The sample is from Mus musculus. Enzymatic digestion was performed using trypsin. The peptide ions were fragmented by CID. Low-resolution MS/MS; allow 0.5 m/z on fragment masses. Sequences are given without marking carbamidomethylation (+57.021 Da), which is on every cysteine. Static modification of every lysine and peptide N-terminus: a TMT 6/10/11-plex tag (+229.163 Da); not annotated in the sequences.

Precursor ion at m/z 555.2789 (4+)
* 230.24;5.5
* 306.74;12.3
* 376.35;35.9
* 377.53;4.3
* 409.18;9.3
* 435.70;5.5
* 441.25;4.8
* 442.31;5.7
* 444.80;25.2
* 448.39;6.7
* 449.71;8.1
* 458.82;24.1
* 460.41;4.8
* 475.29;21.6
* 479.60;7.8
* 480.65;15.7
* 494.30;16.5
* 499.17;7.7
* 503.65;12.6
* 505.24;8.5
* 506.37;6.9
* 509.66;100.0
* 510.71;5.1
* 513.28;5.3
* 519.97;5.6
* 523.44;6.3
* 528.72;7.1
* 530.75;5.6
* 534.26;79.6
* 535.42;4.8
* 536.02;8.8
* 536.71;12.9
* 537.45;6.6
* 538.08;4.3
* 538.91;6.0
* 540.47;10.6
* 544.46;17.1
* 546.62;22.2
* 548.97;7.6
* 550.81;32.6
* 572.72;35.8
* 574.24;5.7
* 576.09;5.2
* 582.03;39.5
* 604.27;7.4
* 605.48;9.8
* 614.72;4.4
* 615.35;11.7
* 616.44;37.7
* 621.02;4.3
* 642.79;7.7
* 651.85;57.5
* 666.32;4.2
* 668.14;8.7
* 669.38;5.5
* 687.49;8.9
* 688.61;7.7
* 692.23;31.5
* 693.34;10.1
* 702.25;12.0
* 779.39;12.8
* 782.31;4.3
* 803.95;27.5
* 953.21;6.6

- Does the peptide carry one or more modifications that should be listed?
  Nope.

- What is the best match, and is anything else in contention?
  FWESHACLACDHVK
Reliability: 99%

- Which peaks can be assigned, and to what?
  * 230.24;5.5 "?"
* 306.74;12.3 "y3^2"
* 376.35;35.9 "y1"
* 377.53;4.3 "y1 iso1"
* 409.18;9.3 "?"
* 435.70;5.5 "?"
* 441.25;4.8 "?"
* 442.31;5.7 "?"
* 444.80;25.2 "?"
* 448.39;6.7 "?"
* 449.71;8.1 "?"
* 458.82;24.1 "b5^2"
* 460.41;4.8 "?"
* 475.29;21.6 "y2"
* 479.60;7.8 "?"
* 480.65;15.7 "y10^3"
* 494.30;16.5 "b6^2"
* 499.17;7.7 "?"
* 503.65;12.6 "?"
* 505.24;8.5 "?"
* 506.37;6.9 "?"
* 509.66;100.0 "y11^3"
* 510.71;5.1 "?"
* 513.28;5.3 "?"
* 519.97;5.6 "?"
* 523.44;6.3 "?"
* 528.72;7.1 "?"
* 530.75;5.6 "?"
* 534.26;79.6 "?"
* 535.42;4.8 "?"
* 536.02;8.8 "?"
* 536.71;12.9 "y7^2"
* 537.45;6.6 "?"
* 538.08;4.3 "?"
* 538.91;6.0 "?"
* 540.47;10.6 "?"
* 544.46;17.1 "?"
* 546.62;22.2 "?"
* 548.97;7.6 "?"
* 550.81;32.6 "precursor-18^4"
* 572.72;35.8 "?"
* 574.24;5.7 "b7^2"
* 576.09;5.2 "?"
* 582.03;39.5 "b12^3"
* 604.27;7.4 "?"
* 605.48;9.8 "?"
* 614.72;4.4 "?"
* 615.35;11.7 "?"
* 616.44;37.7 "y8^2"
* 621.02;4.3 "?"
* 642.79;7.7 "?"
* 651.85;57.5 "y9^2"
* 666.32;4.2 "b9^2"
* 668.14;8.7 "?"
* 669.38;5.5 "?"
* 687.49;8.9 "?"
* 688.61;7.7 "?"
* 692.23;31.5 "b3"
* 693.34;10.1 "b3 iso1"
* 702.25;12.0 "?"
* 779.39;12.8 "b4"
* 782.31;4.3 "?"
* 803.95;27.5 "b11^2"
* 953.21;6.6 "?"

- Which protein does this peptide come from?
  4-galactosyl-N-acetylglucosaminide 3-alpha-L-fucosyltransferase 9 (Fut9, O88819), residues 329 to 342.

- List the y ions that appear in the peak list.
  y1, y2, y3, y7, y8, y9, y10 and y11.